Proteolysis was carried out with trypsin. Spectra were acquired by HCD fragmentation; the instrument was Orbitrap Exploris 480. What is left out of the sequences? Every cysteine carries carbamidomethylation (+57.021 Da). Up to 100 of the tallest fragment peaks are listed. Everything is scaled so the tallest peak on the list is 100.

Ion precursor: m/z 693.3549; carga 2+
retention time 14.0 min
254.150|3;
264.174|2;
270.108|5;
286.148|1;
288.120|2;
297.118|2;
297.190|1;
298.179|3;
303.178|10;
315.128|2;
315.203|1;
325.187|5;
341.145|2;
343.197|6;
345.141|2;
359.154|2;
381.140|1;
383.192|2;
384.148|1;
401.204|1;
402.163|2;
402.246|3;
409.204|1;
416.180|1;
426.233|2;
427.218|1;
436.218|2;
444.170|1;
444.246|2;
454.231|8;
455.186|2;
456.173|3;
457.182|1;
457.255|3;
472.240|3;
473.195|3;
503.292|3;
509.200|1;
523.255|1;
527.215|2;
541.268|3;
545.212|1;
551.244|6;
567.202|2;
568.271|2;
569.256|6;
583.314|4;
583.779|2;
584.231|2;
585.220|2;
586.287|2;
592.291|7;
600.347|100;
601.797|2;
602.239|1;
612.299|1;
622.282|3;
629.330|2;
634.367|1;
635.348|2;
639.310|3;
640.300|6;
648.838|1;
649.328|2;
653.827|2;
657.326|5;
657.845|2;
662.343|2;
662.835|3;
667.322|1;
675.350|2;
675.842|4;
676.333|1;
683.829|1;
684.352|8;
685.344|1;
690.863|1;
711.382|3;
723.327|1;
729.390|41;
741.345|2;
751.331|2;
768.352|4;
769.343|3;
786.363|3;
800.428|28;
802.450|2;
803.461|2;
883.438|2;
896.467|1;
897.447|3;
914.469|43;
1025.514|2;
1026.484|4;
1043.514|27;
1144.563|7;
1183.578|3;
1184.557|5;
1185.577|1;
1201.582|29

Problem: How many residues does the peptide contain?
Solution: Number of residues: 13.

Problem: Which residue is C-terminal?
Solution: R = arginine.

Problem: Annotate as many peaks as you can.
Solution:
y(2): 303.178
y(3): 402.246
y(4): 503.292
y(5): 600.347
y(6): 729.390
y(7): 800.428
y(8): 914.469
y(9): 1043.514
y(10): 1144.563
y(11): 1201.582
b(4): 343.197
b(5): 472.240
b(6): 586.287
b(7): 657.326
b(8): 786.363
y(2)-17: 286.148
y(5)-17: 583.314
y(6)-18: 711.382
y(8)-18: 896.467
y(8)-17: 897.447
y(9)-17: 1026.484
y(11)-18: 1183.578
y(11)-17: 1184.557
y(11)-18(2+): 592.291
y(12)-18(2+): 648.838
y(12)-17(2+): 649.328
b(4)-18: 325.187
b(5)-18: 454.231
b(6)-18: 568.271
b(6)-17: 569.256
b(7)-18: 639.310
b(7)-17: 640.300
b(8)-18: 768.352
b(8)-17: 769.343
a(4): 315.203
a(5): 444.246
a(7): 629.330
p-18(2+): 684.352
GTE-18 internal: 270.108
GTE internal: 288.120
ENA-18 internal: 297.118
ENA internal: 315.128
TEN internal: 345.141
LGTE internal: 401.204
GTEN internal: 402.163
TENA internal: 416.180
PTVQ internal: 426.233
EPTV internal: 427.218
ENAE internal: 444.170

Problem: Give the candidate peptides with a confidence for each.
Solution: ALGTENAEPTVQR
How sure: 0.99

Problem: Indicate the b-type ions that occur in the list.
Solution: b4, b5, b6, b7 and b8.

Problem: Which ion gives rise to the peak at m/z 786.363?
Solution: Identity of m/z 786.363: b(8) - the first 8 residues (ALGTENAE), charge 1+.

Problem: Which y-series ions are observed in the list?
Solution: y2, y3, y4, y5, y6, y7, y8, y9, y10 and y11.